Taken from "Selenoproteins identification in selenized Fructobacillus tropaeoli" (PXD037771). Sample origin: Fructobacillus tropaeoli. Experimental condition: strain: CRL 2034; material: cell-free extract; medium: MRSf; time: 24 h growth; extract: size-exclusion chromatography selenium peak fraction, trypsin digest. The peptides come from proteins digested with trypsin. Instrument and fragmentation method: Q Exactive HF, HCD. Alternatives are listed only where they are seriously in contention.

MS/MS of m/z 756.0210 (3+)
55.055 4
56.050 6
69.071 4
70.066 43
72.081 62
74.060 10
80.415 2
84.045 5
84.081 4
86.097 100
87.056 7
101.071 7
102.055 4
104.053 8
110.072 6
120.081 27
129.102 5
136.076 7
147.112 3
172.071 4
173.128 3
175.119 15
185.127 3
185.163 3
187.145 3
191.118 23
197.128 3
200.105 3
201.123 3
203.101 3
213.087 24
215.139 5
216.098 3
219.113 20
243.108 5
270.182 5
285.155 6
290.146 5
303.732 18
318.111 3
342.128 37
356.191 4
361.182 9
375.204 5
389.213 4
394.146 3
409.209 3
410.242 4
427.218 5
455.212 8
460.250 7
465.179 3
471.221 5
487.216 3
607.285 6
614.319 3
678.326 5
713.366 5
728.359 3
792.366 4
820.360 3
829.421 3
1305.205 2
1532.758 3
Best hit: AFMDAGNLVPDEITNAM[Oxidation]VADR
Confidence: confident, 99%
Calculated mass: 2265.0406 Da; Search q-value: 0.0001; Source protein: Adenylate kinase (adk, A0A3F3H3X8); Location: 53-73; Organism: Fructobacillus tropaeoli; Measured neutral mass: 2265.041 Da; Order not fixed by the main ion series: A1-F2, M3-D4, A5-L8, V9-T14
Matched peaks: imm P 70.07, imm V 72.08, imm T 74.06, imm E-H2O 84.05, imm L/I 86.10, imm N 87.06, imm E 102.06, imm M 104.05, imm F 120.08, internal GN 172.07, y1 175.12, internal IT-CO 187.15, a2 191.12, internal VP 197.13, internal PD 213.09, internal IT 215.14, internal TN 216.10, b2 219.11, internal AGN 243.11, internal GNL 285.16, y2 290.15, internal MDA 318.11, internal PDE 342.13, internal AGNL 356.19, y3 361.18, internal PDEI 455.21, y4 460.25, b4 465.18, y5 607.29, y6 678.33, y7 792.37, b8 820.36